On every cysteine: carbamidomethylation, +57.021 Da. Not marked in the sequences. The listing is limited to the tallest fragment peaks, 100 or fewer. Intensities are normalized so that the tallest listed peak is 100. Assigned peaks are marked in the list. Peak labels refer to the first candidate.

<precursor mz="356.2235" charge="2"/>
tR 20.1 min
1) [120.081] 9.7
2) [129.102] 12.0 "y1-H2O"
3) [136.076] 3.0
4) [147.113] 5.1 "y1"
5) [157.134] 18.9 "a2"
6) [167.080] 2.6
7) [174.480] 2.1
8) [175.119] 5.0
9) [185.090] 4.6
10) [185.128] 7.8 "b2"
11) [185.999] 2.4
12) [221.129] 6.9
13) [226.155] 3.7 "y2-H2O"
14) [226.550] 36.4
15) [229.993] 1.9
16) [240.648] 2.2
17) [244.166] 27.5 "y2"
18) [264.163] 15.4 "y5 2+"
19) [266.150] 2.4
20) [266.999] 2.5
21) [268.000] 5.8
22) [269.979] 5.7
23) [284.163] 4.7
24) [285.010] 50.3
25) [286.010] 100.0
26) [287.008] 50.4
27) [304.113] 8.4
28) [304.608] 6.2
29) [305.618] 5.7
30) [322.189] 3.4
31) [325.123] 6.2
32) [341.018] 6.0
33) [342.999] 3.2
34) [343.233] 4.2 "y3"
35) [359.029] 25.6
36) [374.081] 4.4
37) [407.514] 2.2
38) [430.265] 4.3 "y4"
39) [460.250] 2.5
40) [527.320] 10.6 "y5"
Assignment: LAPSVPK
Match confidence: near certain, 99%
Mods: none; Formula: C33H58N8O9; Matched intensity: 23%; Backbone bonds with an ion: 5 of 6; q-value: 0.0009; Source protein: AMP-dependent synthetase/ligase domain-containing protein (FOMPIDRAFT_1021105, S8G738); Residues the ladder does not order: L1-A2

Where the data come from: Organism(s): Fomitopsis pinicola. For digestion, trypsin was used. Mass spectrometer: Orbitrap Exploris 480.